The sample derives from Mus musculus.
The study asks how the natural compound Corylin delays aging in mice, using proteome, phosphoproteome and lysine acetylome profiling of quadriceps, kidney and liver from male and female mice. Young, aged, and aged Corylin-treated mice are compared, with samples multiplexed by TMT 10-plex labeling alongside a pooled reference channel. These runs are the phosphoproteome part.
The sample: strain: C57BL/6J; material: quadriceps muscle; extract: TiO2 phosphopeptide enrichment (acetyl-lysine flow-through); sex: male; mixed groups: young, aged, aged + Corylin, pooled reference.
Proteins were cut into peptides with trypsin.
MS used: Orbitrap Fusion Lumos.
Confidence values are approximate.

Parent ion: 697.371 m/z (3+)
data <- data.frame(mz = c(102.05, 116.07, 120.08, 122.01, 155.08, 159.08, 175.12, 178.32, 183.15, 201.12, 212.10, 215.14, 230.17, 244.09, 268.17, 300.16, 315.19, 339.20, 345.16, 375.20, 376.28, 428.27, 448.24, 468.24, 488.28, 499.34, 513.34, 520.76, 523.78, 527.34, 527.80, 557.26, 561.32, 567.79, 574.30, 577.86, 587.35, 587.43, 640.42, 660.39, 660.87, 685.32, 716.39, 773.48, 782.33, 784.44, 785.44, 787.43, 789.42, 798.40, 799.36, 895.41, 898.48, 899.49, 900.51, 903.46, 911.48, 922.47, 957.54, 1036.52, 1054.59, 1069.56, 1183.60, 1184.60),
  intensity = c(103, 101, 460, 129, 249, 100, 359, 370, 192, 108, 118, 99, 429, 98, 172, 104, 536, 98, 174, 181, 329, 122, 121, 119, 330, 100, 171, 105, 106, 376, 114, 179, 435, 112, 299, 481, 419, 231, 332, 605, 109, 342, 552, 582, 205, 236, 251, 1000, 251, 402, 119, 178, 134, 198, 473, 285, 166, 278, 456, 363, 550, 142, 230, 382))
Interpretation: [TMT6plex]-W[Dioxidation]LVLC[Methylthio]NPGLAEVIAER
Certainty: 90%
Also possible: n/a
Monoisotopic mass: 2089.0903 Da; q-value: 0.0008; Residues whose order the peaks leave open: A14-E15
Labelled peaks:
y(7) 787.43
b(3) 660.39
b(4) 773.48
y(6) 716.39
y(10) 1054.59
y(8) 900.51
y(9) 957.54
b(2) 561.32
whole tag 230.17
y(5) 587.35
b(6) 1036.52
y(1) 175.12
y(4) 488.28
b(5) 922.47
y(3) 375.20
PGL internal 268.17
b(1) 448.24
PGLAE internal 468.24
y(10)(2+) 527.80
AEV internal 300.16
E immonium 102.05
PGLA internal 339.20